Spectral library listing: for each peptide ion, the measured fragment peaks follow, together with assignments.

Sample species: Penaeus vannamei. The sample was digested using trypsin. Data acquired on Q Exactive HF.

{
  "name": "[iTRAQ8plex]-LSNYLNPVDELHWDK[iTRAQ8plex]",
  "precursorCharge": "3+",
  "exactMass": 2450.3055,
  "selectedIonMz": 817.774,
  "mz": [101.071, 102.055, 110.071, 112.112, 129.102, 130.065, 133.042, 136.075, 139.086, 141.093, 143.098, 143.110, 145.098, 145.109, 147.110, 149.116, 156.077, 157.097, 158.080, 159.091, 159.103, 160.087, 161.109, 163.097, 163.110, 167.081, 169.097, 169.133, 171.076, 175.119, 183.149, 185.091, 197.128, 199.107, 201.122, 201.182, 202.183, 203.183, 205.190, 211.143, 219.192, 221.194, 223.200, 244.092, 251.148, 253.078, 266.148, 284.160, 297.154, 305.207, 311.171, 322.218, 323.219, 326.170, 376.241, 377.720, 404.275, 411.258, 418.292, 420.238, 439.250, 440.213, 445.244, 451.313, 488.306, 496.149, 503.267, 514.158, 530.256, 562.352, 566.343, 579.373, 604.355, 619.364, 623.325, 671.300, 688.313, 690.354, 692.458, 706.350, 717.429, 721.390, 725.381, 735.370, 752.422, 782.434, 819.412, 839.411, 841.391, 843.387, 889.480, 895.528, 897.460, 914.912, 926.450, 975.609, 992.506, 1010.541, 1137.562, 1155.582],
  "i": [999, 928, 9999, 1008, 590, 827, 597, 4759, 1348, 2601, 1939, 657, 2781, 1245, 2727, 1169, 1667, 1346, 1263, 2076, 1397, 1396, 1139, 811, 1622, 1017, 954, 1141, 968, 1737, 5779, 1110, 1093, 620, 805, 7633, 631, 3871, 1825, 1905, 7789, 3532, 1593, 858, 800, 2418, 805, 602, 980, 3035, 1545, 648, 9714, 5925, 1250, 726, 901, 591, 1465, 936, 629, 1078, 2534, 8914, 835, 2274, 602, 639, 1650, 1248, 3190, 1258, 1158, 583, 707, 622, 746, 718, 1359, 649, 661, 2063, 1299, 723, 4816, 1137, 1085, 655, 678, 1118, 2579, 1157, 630, 1022, 618, 1390, 604, 5288, 594, 777],
  "ann": ["", "immonium E", "immonium H", "", "", "", "", "immonium Y", "", "", "", "", "", "", "", "", "", "", "", "immonium W", "", "", "", "", "", "", "", "", "", "", "", "", "", "", "", "", "", "", "", "", "", "", "", "", "", "", "", "", "", "", "int. NPV", "", "", "", "", "", "", "", "b(1)", "", "", "", "y(4)(2+)", "y(1)", "", "", "", "", "", "", "y(2)", "", "", "b(3)", "", "", "", "", "", "", "", "", "", "", "y(3)", "b(4)", "", "", "", "", "y(4)", "b(5)", "", "", "", "", "", "", "", ""]
}
Match confidence: 0.99

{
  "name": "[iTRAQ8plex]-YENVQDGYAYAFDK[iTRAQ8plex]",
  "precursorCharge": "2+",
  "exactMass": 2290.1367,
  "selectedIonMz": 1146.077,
  "mz": [101.071, 103.089, 110.072, 136.076, 139.086, 141.093, 145.100, 147.110, 149.117, 157.097, 159.104, 175.119, 186.104, 190.152, 199.108, 201.182, 202.181, 203.184, 204.086, 205.190, 217.082, 219.193, 221.194, 223.201, 227.103, 242.150, 266.123, 300.130, 304.224, 305.207, 314.135, 323.217, 332.145, 362.227, 374.227, 392.238, 403.184, 440.275, 451.312, 468.270, 505.323, 566.340, 569.321, 597.313, 620.351, 623.308, 627.292, 641.320, 660.339, 708.341, 711.356, 713.412, 716.884, 719.423, 738.334, 782.434, 784.446, 810.424, 811.438, 834.447, 892.467, 893.427, 903.472, 910.362, 921.475, 938.485, 947.512, 949.495, 967.828, 973.496, 973.824, 974.163, 1002.535, 1004.486, 1005.512, 1011.186, 1011.525, 1018.557, 1020.554, 1021.524, 1035.514, 1053.511, 1077.562, 1110.530, 1137.038, 1191.610, 1192.606, 1238.630, 1245.606, 1273.591, 1319.672, 1344.631, 1353.656, 1380.660, 1481.722, 1507.720, 1552.713, 1578.731, 1840.833, 1986.917],
  "i": [540, 610, 2252, 2079, 1235, 6468, 540, 6257, 1180, 582, 2376, 1074, 628, 435, 1307, 893, 426, 9999, 439, 1935, 643, 848, 7412, 1231, 2722, 580, 453, 572, 439, 2587, 595, 3071, 3166, 1354, 1103, 1980, 504, 1006, 5947, 3462, 959, 1230, 529, 2074, 3524, 698, 3950, 579, 1676, 441, 3244, 1286, 514, 1120, 2751, 827, 1307, 2295, 537, 2252, 447, 1005, 747, 622, 1319, 1130, 801, 557, 504, 2015, 1334, 655, 782, 454, 467, 484, 540, 798, 972, 742, 543, 2551, 1209, 1057, 542, 562, 573, 1261, 449, 1370, 672, 1079, 511, 902, 435, 561, 1200, 469, 605, 1099],
  "ann": ["immonium Q", "", "", "immonium Y", "", "", "", "", "", "", "", "", "", "", "", "", "", "", "", "", "", "", "", "", "", "", "", "", "", "", "", "", "", "", "", "", "", "a(1)", "y(1)", "b(1)", "", "y(2)", "a(2)", "b(2)", "", "", "", "", "", "", "b(3)", "y(3)", "", "", "", "a(4)", "y(4)", "b(4)", "", "", "", "", "", "", "", "b(5)", "y(5)", "", "", "", "", "", "", "", "", "", "", "y(6)", "", "", "b(6)-18", "b(6)", "", "b(7)", "", "", "", "y(8)", "a(8)", "b(8)", "", "b(9)", "y(9)", "", "y(10)", "", "", "b(11)", "b(13)", ""]
}
Match confidence: 0.99

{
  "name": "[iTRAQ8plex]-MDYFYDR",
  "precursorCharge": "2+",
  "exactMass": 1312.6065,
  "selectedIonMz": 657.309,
  "mz": [101.071, 104.053, 110.071, 112.087, 129.102, 130.065, 133.043, 136.076, 139.086, 141.093, 143.081, 143.099, 145.099, 147.110, 149.116, 153.106, 157.097, 158.092, 159.090, 159.103, 160.087, 163.111, 169.097, 173.129, 175.119, 183.149, 201.124, 201.182, 203.183, 205.190, 219.193, 221.092, 221.194, 223.200, 246.128, 250.150, 251.153, 253.078, 255.144, 272.170, 273.120, 279.097, 283.143, 290.147, 304.222, 305.207, 311.136, 323.217, 334.174, 362.227, 369.187, 404.275, 408.248, 418.291, 430.640, 434.250, 436.180, 436.245, 451.314, 453.209, 479.156, 483.312, 489.237, 497.296, 508.337, 513.739, 525.293, 532.849, 551.272, 565.355, 568.365, 600.277, 625.341, 637.378, 638.372, 639.334, 668.296, 710.416, 714.334, 722.386, 723.410, 738.404, 747.419, 763.339, 820.437, 833.483, 833.997, 838.464, 861.397, 878.368, 906.503, 1005.549, 1009.404, 1025.460, 1093.426, 1139.496, 1149.490, 1165.482, 1167.499, 1172.523],
  "i": [442, 657, 2318, 949, 450, 542, 837, 5635, 1217, 2629, 581, 1116, 1459, 2788, 1073, 591, 975, 1162, 783, 1337, 493, 1033, 537, 1432, 9999, 514, 881, 3330, 4461, 2240, 3017, 605, 2724, 1511, 674, 518, 588, 1030, 730, 520, 937, 458, 719, 624, 445, 2579, 559, 1428, 722, 2287, 573, 682, 495, 2200, 469, 561, 763, 1530, 2732, 601, 444, 1748, 551, 647, 818, 436, 1108, 430, 3243, 1760, 526, 699, 431, 684, 530, 3127, 693, 451, 1069, 746, 576, 629, 478, 4539, 541, 552, 550, 597, 973, 1338, 578, 853, 3359, 629, 544, 440, 1016, 658, 1871, 920],
  "ann": ["", "immonium M", "", "immonium R-17", "", "", "", "immonium Y", "", "", "", "", "", "", "", "", "", "y(1)-17", "", "", "", "", "", "", "y(1)", "", "", "", "", "", "", "", "", "", "", "", "", "", "", "", "y(2)-17", "", "", "y(2)", "", "", "", "", "", "", "", "", "", "", "", "", "y(3)-17", "b(1)", "", "y(3)", "", "", "", "", "", "", "", "", "b(2)", "", "", "y(4)", "", "", "", "", "", "", "b(3)", "", "", "", "", "y(5)", "", "", "", "", "b(4)", "y(6)", "", "", "", "", "", "b(6)", "", "", "", ""]
}
Match confidence: 0.99

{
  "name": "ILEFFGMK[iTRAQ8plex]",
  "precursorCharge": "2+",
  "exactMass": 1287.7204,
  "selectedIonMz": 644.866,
  "mz": [101.071, 102.055, 104.053, 110.071, 129.102, 130.066, 133.090, 136.076, 139.086, 141.093, 143.099, 145.098, 145.112, 147.110, 149.117, 157.097, 158.081, 159.091, 159.104, 160.088, 161.110, 163.098, 163.111, 166.086, 169.133, 171.075, 174.091, 175.119, 183.149, 184.133, 187.144, 188.111, 188.143, 189.151, 197.128, 199.180, 201.123, 201.182, 203.183, 204.138, 205.098, 205.191, 211.144, 215.139, 219.193, 221.194, 223.201, 227.175, 231.113, 233.130, 233.165, 243.134, 249.123, 250.151, 253.079, 253.131, 255.086, 255.145, 261.160, 267.148, 277.118, 295.144, 305.208, 317.170, 323.185, 329.223, 331.130, 343.192, 345.192, 352.165, 356.217, 388.279, 390.202, 406.176, 418.291, 420.232, 421.193, 424.183, 434.250, 450.316, 451.316, 458.266, 463.197, 471.225, 533.323, 549.278, 568.259, 582.357, 613.772, 614.378, 638.374, 639.379, 685.374, 691.337, 729.420, 786.447, 838.406, 933.519, 1034.527, 1062.551],
  "i": [836, 1406, 861, 1474, 491, 559, 571, 3064, 1009, 666, 1993, 1628, 1494, 653, 839, 1118, 1135, 1056, 582, 1367, 851, 837, 998, 677, 1162, 420, 419, 2261, 598, 570, 431, 554, 2257, 1357, 809, 9999, 595, 4963, 896, 2961, 567, 788, 569, 1141, 5068, 1031, 892, 8442, 1064, 653, 449, 3049, 1954, 1297, 6547, 782, 1332, 518, 562, 1629, 1758, 923, 2910, 494, 6484, 462, 563, 447, 522, 590, 2964, 733, 1444, 601, 1103, 430, 449, 575, 1063, 459, 8949, 495, 670, 420, 442, 728, 507, 2070, 417, 495, 413, 7284, 2276, 494, 433, 4079, 659, 1777, 2247, 1124],
  "ann": ["", "immonium E", "immonium M", "", "", "", "", "", "", "", "", "", "", "", "", "", "", "", "", "", "", "", "", "", "", "", "", "", "", "", "", "", "", "", "", "a(2)", "", "", "", "", "", "", "", "", "", "", "", "b(2)", "", "", "", "", "", "", "", "", "", "", "", "", "", "", "", "", "", "", "", "", "", "int. FFG", "b(3)", "", "int. LEF", "int. EFF-18", "", "", "", "int. EFF", "", "", "y(1)", "", "", "", "", "", "", "y(2)", "", "", "", "y(3)", "", "", "", "y(4)", "", "y(5)", "", "y(6)"]
}
Match confidence: 0.99

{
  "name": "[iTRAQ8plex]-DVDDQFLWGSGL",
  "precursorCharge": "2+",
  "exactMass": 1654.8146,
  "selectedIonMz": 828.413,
  "mz": [101.071, 102.055, 104.053, 110.072, 130.065, 132.081, 132.102, 136.076, 139.086, 141.092, 143.101, 143.118, 145.060, 145.099, 147.110, 149.116, 157.097, 158.081, 159.091, 159.104, 160.088, 163.098, 163.111, 171.075, 173.128, 175.119, 183.149, 184.071, 186.087, 187.087, 189.123, 201.124, 201.182, 203.183, 205.190, 219.193, 221.194, 223.200, 229.118, 229.155, 244.088, 244.110, 245.075, 253.079, 255.084, 263.102, 272.171, 276.157, 297.154, 305.207, 315.167, 316.166, 324.116, 331.140, 333.174, 343.150, 364.149, 377.148, 383.162, 399.165, 400.169, 404.276, 416.139, 418.292, 420.234, 436.231, 451.315, 501.242, 502.231, 515.209, 517.359, 519.240, 519.304, 551.259, 564.401, 598.294, 607.813, 631.402, 634.328, 662.328, 680.294, 690.836, 749.354, 760.446, 779.366, 849.419, 875.468, 876.423, 877.414, 892.454, 946.513, 991.508, 996.487, 1003.544, 1024.484, 1106.552, 1109.563, 1131.584, 1137.567, 1253.607],
  "i": [434, 512, 395, 360, 1942, 313, 1146, 1377, 640, 751, 507, 516, 924, 765, 812, 380, 419, 550, 7992, 384, 424, 371, 391, 355, 374, 1429, 586, 566, 313, 329, 2298, 699, 1672, 744, 431, 1426, 822, 551, 641, 441, 315, 394, 352, 9999, 1172, 419, 6313, 832, 419, 1393, 2275, 330, 425, 673, 384, 424, 362, 532, 418, 418, 435, 2060, 912, 1010, 2705, 1066, 2307, 417, 350, 359, 1031, 319, 572, 668, 516, 871, 317, 399, 1333, 790, 924, 370, 2262, 589, 1427, 381, 686, 316, 4077, 1019, 811, 329, 1444, 334, 4997, 776, 585, 352, 3205, 422],
  "ann": ["immonium Q", "", "", "", "", "", "y(1)", "", "", "", "", "", "", "", "", "", "", "", "immonium W", "", "", "", "", "", "", "", "", "", "", "", "y(2)", "", "", "", "", "", "", "", "", "", "", "", "", "", "", "", "", "y(3)", "", "", "y(4)-18", "", "", "int. WGS", "y(4)", "", "", "", "", "", "", "", "", "", "b(1)", "", "", "y(5)-18", "", "", "", "", "b(2)", "", "", "", "", "", "b(3)", "", "", "", "b(4)", "", "", "a(5)", "", "", "b(5)", "", "", "", "a(6)", "", "b(6)", "", "a(7)", "", "b(7)", ""]
}
Match confidence: 0.99

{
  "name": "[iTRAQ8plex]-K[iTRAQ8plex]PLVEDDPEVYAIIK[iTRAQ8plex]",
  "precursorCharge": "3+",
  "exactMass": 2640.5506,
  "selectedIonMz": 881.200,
  "mz": [101.071, 102.055, 110.071, 127.087, 130.066, 133.043, 136.076, 139.086, 141.093, 143.101, 143.110, 145.100, 145.110, 147.110, 149.116, 155.081, 156.076, 157.097, 158.080, 159.091, 159.104, 160.087, 161.110, 163.111, 166.085, 175.119, 183.149, 185.092, 199.107, 201.125, 201.182, 203.102, 203.183, 205.190, 211.144, 213.087, 216.097, 219.192, 221.194, 223.201, 227.102, 229.118, 235.117, 235.144, 244.092, 253.078, 262.151, 284.124, 298.141, 302.172, 305.208, 321.202, 323.217, 326.171, 369.257, 376.242, 391.193, 404.275, 417.726, 418.293, 419.301, 434.249, 440.279, 451.315, 474.329, 489.238, 491.270, 523.858, 533.322, 534.326, 539.304, 564.399, 588.383, 600.338, 611.781, 614.383, 619.298, 628.329, 645.894, 653.349, 669.304, 677.288, 677.483, 703.409, 704.423, 737.509, 748.525, 760.917, 791.447, 816.461, 831.369, 850.482, 865.991, 886.061, 886.383, 911.595, 915.448, 1028.526, 1143.559, 1236.758],
  "i": [1528, 1063, 7366, 812, 810, 932, 9999, 2277, 3619, 2234, 1353, 4110, 1178, 3483, 2155, 1742, 4400, 2971, 936, 1598, 1532, 1374, 916, 2136, 951, 2918, 1131, 1389, 2125, 947, 6861, 932, 4702, 2888, 1093, 1907, 1098, 6804, 4397, 2841, 4909, 954, 1127, 837, 1462, 3074, 1782, 1068, 804, 1674, 4600, 821, 4306, 1025, 3184, 4208, 2624, 1338, 977, 2611, 1173, 1434, 1091, 8688, 1139, 1982, 1405, 948, 1095, 1609, 1113, 3536, 1011, 1329, 1598, 824, 1014, 2654, 1865, 2147, 975, 840, 1619, 5802, 870, 3747, 1556, 1198, 949, 2865, 894, 3121, 1324, 1103, 1659, 1509, 3427, 914, 823, 1003],
  "ann": ["", "immonium E", "", "", "", "", "immonium Y", "", "", "", "", "", "", "", "", "", "", "", "", "", "", "", "", "", "", "", "", "", "", "", "", "", "", "", "", "", "", "", "", "", "", "", "", "", "", "", "", "", "", "", "", "", "", "int. PEV", "b(1)(2+)", "", "", "", "", "", "", "", "", "y(1)", "b(3)(2+)", "", "", "b(4)(2+)", "", "", "", "y(2)", "b(5)(2+)", "", "", "", "", "", "b(6)(2+)", "", "int. PLVEDD", "", "y(3)", "b(7)(2+)", "", "b(1)", "y(4)", "", "", "b(9)(2+)", "", "", "b(10)(2+)", "", "", "y(5)", "", "", "", "y(8)"]
}
Match confidence: 0.90